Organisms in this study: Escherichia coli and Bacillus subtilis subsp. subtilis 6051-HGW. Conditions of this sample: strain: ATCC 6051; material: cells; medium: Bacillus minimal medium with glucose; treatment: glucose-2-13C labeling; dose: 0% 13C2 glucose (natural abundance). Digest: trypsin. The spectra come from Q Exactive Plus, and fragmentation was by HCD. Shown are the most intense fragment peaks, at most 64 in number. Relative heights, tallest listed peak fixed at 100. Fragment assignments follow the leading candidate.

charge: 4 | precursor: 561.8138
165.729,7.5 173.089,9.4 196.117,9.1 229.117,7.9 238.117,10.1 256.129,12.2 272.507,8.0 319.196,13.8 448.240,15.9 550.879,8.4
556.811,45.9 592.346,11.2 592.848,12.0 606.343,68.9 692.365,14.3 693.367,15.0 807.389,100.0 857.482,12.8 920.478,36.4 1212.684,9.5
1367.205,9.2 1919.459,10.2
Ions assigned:
807.389	y7
606.343	b11++
556.811	b10++
920.478	y8
448.240	y4
692.365	y6
319.196	y3
857.482	b7
256.129	int PSA
238.117	int PSA-H2O
229.117	int LD
Putative IDs: {"KFKQEPVPSAVILDMLETAK": "90%"}
Calculated mass: 2243.2235 Da; Share of listed intensity explained: 76%; Bond coverage: 8 of 19; Source protein: Putative NAD(P)H nitroreductase YfhC (yfhC, O31571); Residues whose order the peaks leave open: K1-V7, P8-A10, M15-L16, T18-K20